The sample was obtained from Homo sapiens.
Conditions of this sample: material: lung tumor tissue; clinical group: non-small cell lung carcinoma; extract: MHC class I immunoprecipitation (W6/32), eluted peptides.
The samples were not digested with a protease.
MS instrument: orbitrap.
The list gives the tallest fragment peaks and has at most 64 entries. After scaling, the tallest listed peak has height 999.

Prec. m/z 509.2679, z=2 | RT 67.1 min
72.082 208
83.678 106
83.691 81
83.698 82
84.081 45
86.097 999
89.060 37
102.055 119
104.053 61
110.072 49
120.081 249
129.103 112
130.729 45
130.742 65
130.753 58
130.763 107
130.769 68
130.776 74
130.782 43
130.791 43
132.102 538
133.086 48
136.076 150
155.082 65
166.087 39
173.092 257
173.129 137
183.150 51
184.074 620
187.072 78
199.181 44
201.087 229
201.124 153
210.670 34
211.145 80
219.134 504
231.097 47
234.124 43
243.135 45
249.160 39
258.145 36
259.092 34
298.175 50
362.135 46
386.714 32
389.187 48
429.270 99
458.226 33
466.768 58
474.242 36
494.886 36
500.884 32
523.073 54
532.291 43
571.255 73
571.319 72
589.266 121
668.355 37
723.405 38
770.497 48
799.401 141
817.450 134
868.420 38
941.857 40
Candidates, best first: {"AEEKMPLSL": "near certain, 99%"}
Mods: none
Calculated mass: 1016.5212 Da
Explained intensity: 54%
Backbone bonds with an ion: 5 of 8
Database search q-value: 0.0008
Species: Homo sapiens
Measured neutral mass: 1016.521 Da
Identified fragments: imm. K-NH3 = 84.081; imm. L/I = 86.097; imm. E = 102.055; imm. M = 104.053; y1 = 132.102; a2 = 173.092; int PL-CO = 183.150; b2 = 201.087; y2-H2O = 201.124; int PL = 211.145; y2 = 219.134; int EE-CO = 231.097; int EK = 258.145; int EE = 259.092; int PLS = 298.175; int EKM = 389.187; y4 = 429.270; b4 = 458.226; b5-H2O = 571.255; b5 = 589.266; b7 = 799.401; y7 = 817.450; b8-H2O = 868.420